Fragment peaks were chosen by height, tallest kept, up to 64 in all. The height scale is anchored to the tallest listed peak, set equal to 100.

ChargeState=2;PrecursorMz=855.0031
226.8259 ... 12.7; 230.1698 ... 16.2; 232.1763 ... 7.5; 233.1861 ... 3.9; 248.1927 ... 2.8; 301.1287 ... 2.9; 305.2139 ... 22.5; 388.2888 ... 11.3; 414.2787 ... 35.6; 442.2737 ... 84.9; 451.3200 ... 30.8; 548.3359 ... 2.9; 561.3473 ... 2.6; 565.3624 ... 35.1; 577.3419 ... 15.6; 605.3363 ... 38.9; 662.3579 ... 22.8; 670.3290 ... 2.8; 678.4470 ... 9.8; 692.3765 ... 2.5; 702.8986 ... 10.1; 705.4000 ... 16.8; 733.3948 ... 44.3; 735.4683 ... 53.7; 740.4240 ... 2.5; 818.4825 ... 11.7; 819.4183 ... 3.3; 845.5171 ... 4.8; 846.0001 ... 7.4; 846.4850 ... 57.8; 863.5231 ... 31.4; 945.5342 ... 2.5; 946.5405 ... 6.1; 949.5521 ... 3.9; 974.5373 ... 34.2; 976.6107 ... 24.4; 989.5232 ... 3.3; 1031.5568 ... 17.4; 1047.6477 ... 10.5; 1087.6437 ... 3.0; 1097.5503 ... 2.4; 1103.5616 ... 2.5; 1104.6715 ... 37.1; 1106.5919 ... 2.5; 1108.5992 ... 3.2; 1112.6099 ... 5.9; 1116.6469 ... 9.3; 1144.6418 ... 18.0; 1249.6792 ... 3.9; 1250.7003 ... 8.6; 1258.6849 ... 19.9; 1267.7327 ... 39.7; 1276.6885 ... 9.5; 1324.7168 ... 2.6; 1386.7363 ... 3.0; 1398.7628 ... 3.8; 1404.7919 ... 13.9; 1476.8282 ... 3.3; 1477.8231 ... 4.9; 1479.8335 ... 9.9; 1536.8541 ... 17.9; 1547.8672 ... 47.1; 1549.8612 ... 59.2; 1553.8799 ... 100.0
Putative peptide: (tmtpro)-HYGALQGLNK(tmtpro)
Certainty: almost certain
PTMs: a TMTpro tag on the N-terminus and a TMTpro tag on K10
Precursor mass error: -0.1 ppm
Explained intensity: 66%
Cleavages seen: 9 of 9
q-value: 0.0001
Source protein: 2,3-bisphosphoglycerate-dependent phosphoglycerate mutase (gpmA, Q6MJP3)
Protein positions: 89-98
Protein's organism: Bdellovibrio bacteriovorus
Observed mass: 1707.992 Da
Assignments:
305.2139 → intact tag
414.2787 → a1
442.2737 → b1
451.3200 → y1
548.3359 → y2-NH3
565.3624 → y2
577.3419 → a2
605.3363 → b2
662.3579 → b3
678.4470 → y3
705.4000 → a4
733.3948 → b4
735.4683 → y4
818.4825 → a5
846.0001 → parent-H2O²⁺
846.4850 → b5
863.5231 → y5
946.5405 → a6
974.5373 → b6
976.6107 → y6
1031.5568 → b7
1047.6477 → y7
1087.6437 → y8-NH3
1104.6715 → y8
1116.6469 → a8
1144.6418 → b8
1250.7003 → y9-NH3
1258.6849 → b9
1267.7327 → y9

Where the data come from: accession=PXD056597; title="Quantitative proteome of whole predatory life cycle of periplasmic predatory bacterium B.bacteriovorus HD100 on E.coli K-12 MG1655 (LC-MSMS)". organism=Bdellovibrio bacteriovorus HD100. Sample conditions: strain: HD100 and K-12 MG1655; material: cell pellet; genotype: wild type; medium: Ca/HEPES buffer. The protein sample was treated with trypsin for digestion. Instrument = Orbitrap Fusion Lumos.